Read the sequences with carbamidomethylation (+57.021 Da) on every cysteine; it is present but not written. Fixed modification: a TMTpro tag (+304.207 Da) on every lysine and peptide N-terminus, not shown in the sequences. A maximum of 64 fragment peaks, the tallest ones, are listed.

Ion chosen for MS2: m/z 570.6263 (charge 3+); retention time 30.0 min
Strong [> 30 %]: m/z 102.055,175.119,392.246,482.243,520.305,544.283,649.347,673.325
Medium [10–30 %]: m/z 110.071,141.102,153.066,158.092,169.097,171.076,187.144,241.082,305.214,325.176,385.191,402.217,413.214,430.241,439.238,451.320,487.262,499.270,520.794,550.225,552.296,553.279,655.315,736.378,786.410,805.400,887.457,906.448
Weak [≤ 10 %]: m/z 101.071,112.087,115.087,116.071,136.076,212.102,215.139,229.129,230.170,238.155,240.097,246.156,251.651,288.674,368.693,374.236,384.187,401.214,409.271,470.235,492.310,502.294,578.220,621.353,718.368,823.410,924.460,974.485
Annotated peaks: y1 (175.119) | y2 (246.156) | y4 (430.241) | y5 (487.262) | y6 (544.283) | y7 (673.325) | y8 (786.410) | y9 (887.457) | y10 (974.485) | b1 (392.246) | b2 (520.305) | b3 (649.347) | b4 (736.378) | b5 (823.410) | b6 (924.460) | y1-NH3 (158.092) | y2-NH3 (229.129) | y4-NH3 (413.214) | y5-NH3 (470.235) | y7-H2O (655.315) | y8-NH3(2+) (385.191) | b2-H2O (502.294) | b4-H2O (718.368) | b5-H2O (805.400) | b6-H2O (906.448) | a2 (492.310) | a3 (621.353) | TL-CO internal (187.144) | GGP internal (212.102) | TL internal (215.139) | Imm-Q (101.071) | Imm-E (102.055) | Imm-R-NH3 (112.087) | intact tag (305.214)
Putative IDs:
  SQESSTLEGGPSAR, 99%
Theoretical neutral mass: 1708.8552 Da
Bonds covered: 12 of 13
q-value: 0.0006
Protein's organism: Homo sapiens
Stretches of unproven order: P11-S12

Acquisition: The origin of the sample is Homo sapiens. Conditions of this sample: strain: PC3; fraction: 18. Protease: trypsin. Instrument: Q Exactive; fragmentation: HCD.